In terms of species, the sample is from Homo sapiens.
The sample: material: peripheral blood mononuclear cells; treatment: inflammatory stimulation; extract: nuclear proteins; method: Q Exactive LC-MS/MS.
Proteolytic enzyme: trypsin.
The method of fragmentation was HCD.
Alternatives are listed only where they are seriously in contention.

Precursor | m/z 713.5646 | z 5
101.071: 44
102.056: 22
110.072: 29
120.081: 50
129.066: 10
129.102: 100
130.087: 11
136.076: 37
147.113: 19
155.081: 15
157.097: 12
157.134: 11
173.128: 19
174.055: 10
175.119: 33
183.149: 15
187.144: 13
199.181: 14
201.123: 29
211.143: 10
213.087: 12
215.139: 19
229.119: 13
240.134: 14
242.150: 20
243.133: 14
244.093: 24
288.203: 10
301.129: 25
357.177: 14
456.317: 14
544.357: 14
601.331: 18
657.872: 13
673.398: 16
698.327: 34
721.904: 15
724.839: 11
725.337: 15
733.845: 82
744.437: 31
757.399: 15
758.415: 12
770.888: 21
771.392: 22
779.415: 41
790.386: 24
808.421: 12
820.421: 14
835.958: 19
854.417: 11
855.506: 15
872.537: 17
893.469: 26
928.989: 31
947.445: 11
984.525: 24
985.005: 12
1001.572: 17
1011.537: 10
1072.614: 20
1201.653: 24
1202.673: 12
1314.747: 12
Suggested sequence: KKEKEFEETMDALQADIDQLEAEKAELKQR (high, 99%)
Modified residues: none
Monoisotopic mass: 3562.7825 Da
Mass error: +1.2 ppm
Matched intensity: 66%
Backbone bonds with an ion: 18 of 29
Protein: Dynactin subunit 1 (DCTN1, Q14203)
Residues whose order the peaks leave open: E3-D11, L27-Q29
Fragment ions:
y1: 175.119
y4: 544.357
y5: 673.398
y6: 744.437
y7: 872.537
y8: 1001.572
y9: 1072.614
y10: 1201.653
y10++: 601.331
y11: 1314.747
y11++: 657.872
y12++: 721.904
y13++: 779.415
y14++: 835.958
y15++: 893.469
y16++: 928.989
b2++: 129.102
b11++: 698.327
b12++: 733.845
b13++: 790.386
b14++: 854.417
b16++: 947.445
y7-NH3: 855.506
b12-H2O++: 724.839
b12-NH3++: 725.337
int. DI-CO: 201.123
int. LE-CO: 215.139
int. DI: 229.119
int. LQ: 242.150
int. LE: 243.133
int. DQ: 244.093
int. IDQ: 357.177
immonium Q: 101.071
immonium E: 102.056
immonium F: 120.081